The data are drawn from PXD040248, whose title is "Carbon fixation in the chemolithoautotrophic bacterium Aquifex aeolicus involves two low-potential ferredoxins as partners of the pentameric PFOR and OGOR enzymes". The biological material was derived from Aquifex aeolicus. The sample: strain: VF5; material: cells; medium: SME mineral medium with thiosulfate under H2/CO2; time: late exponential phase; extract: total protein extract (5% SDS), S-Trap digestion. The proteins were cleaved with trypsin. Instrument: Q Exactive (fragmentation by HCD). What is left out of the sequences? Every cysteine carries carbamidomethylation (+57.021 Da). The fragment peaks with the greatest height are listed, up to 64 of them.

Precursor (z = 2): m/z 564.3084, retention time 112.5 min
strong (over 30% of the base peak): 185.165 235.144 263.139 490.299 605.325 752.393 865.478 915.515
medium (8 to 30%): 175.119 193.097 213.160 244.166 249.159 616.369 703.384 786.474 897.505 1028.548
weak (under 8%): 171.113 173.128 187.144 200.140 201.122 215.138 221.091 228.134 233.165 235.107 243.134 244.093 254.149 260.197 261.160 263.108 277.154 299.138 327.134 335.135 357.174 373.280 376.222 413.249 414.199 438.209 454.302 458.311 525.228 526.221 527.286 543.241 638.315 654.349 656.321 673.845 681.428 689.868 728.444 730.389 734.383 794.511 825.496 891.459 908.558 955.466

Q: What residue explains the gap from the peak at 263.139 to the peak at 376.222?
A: A residue mass of 113.084, that of leucine or isoleucine (L/I), matches the observed gap of 113.083.

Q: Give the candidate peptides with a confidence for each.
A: VYIFDTTLR
ID confidence: very high
Alternative assignments: n/a

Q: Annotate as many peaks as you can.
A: 175.119 = y_1, 187.144 = internal-TL-28, 215.138 = internal-TL, 233.165 = internal-IF-28, 235.144 = a_2, 249.159 = internal-YI-28, 261.160 = internal-IF, 263.139 = b_2, 277.154 = internal-YI, 376.222 = b_3, 490.299 = y_4, 605.325 = y_5, 638.315 = b_5, 734.383 = y_6-18, 752.393 = y_6, 865.478 = y_7, 1028.548 = y_8
Likely co-fragmented peptide: VIEGINELLK (2+, m/z 564.34): 213.160 = b_2, 260.197 = y_2, 373.280 = y_3, 616.369 = y_5, 786.474 = y_7, 915.515 = y_8